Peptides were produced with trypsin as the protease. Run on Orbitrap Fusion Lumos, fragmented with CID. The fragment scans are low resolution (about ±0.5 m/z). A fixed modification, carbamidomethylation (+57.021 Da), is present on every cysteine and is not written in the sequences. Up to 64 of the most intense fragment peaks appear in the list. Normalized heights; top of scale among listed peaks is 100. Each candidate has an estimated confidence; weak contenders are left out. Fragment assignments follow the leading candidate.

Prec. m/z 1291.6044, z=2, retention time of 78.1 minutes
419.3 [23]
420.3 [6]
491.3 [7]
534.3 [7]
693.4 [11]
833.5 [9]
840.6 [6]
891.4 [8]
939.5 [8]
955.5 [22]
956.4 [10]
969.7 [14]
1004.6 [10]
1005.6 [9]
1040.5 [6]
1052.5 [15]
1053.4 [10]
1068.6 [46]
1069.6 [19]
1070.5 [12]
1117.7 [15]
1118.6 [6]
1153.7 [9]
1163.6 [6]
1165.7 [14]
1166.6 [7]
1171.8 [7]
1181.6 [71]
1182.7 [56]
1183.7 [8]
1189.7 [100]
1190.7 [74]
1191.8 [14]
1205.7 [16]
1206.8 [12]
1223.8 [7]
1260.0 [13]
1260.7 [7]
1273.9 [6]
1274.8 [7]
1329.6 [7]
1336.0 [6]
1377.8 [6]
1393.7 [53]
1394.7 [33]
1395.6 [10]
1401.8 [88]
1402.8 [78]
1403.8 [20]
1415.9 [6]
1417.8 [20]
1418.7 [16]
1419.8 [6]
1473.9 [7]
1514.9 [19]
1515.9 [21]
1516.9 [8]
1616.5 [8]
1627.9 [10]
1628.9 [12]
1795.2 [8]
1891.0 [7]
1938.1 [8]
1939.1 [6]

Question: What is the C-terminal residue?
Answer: Arginine (R)

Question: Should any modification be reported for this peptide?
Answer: Yes. What should be reported: cyclisation to pyroglutamate on the N-terminus and oxidation on M7.

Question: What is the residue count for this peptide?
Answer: Length: 22 residues.

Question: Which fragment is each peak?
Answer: 419.3 [y3 +PFR] | 534.3 [y4 +D] | 833.5 [y6 +WI] | 1005.6 [y8 +TA] | 1189.7 [y10 +PS] | 1401.8 [y12 +PD] | 1514.9 [y13 +L] | 1627.9 [y14 +L] | 491.3 [b4] | 693.4 [b6 +SD] | 955.5 [b8 +M(+15.99)D] | 1068.6 [b9 +L] | 1181.6 [b10 +L] | 1393.7 [b12 +PD] | 1163.6 [b10-H2O] | 1260.7 [b11-H2O] | 1040.5 [a9] | 1153.7 [a10] | 420.3 [y3 isotope] | 956.4 [b8 isotope] | 1069.6 [b9 isotope] | 1182.7 [b10 isotope] | 1190.7 [y10 isotope] | 1394.7 [b12 isotope] | 1402.8 [y12 isotope] | 1515.9 [y13 isotope] | 1628.9 [y14 isotope]

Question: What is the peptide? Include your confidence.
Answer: (-17.03)-QIHESDM(+15.99)DLLPDPSTAWIDPFR [0.99]

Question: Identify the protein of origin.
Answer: Glutamine synthetase (H641_07422, U1F9V5), residues 62 to 83.